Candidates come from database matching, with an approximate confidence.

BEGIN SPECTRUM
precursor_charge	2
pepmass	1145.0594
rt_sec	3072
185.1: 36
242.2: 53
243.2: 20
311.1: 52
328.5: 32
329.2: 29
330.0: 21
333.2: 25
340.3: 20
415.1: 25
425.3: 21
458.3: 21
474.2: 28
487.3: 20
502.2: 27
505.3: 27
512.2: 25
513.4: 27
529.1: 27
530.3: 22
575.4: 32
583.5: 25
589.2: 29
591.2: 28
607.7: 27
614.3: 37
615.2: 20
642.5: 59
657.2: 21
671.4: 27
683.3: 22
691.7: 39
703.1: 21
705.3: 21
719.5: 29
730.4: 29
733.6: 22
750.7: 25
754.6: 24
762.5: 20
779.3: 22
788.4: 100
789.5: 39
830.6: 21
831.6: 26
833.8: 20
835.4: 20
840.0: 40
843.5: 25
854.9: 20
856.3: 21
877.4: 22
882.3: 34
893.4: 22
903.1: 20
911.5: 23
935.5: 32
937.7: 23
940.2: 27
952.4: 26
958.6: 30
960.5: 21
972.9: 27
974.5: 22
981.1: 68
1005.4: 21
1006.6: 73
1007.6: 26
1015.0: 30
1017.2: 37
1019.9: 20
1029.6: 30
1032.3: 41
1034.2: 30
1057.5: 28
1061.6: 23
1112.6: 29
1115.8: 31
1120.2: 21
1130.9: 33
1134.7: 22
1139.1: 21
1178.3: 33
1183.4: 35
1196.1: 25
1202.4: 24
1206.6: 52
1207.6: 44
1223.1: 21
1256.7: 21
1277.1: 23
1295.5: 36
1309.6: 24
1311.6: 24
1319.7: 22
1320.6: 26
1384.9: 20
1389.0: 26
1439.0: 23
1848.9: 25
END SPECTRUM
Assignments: 333.2 (y2); 788.4 (y7); 935.5 (y8); 1006.6 (y9); 1206.6 (y11); 1319.7 (y12); 981.1 (y18++); 242.2 (b2); 329.2 (b3); 425.3 (b4-NH3); 789.5 (y7 M+1); 1007.6 (y9 M+1); 1207.6 (y11 M+1)
Proposed sequence: LQSLPDSDNISIAFPDDGAWK
Match probability: 99%
Modified residues: none
Molecular formula: C102H153N25O35
Calculated monoisotopic mass: 2288.0961 Da
Bonds covered: 8 of 20
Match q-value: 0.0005
Observed mass: 2288.104 Da
Stretches of unproven order: L1-Q2, L4-N9, S11-I12, P15-A19, W20-K21

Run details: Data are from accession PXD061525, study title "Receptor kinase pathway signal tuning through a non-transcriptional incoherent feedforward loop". Derived from Arabidopsis thaliana. Digestion of the proteins employed trypsin. Which instrument? Orbitrap Fusion. The fragment scans are low resolution (about ±0.5 m/z).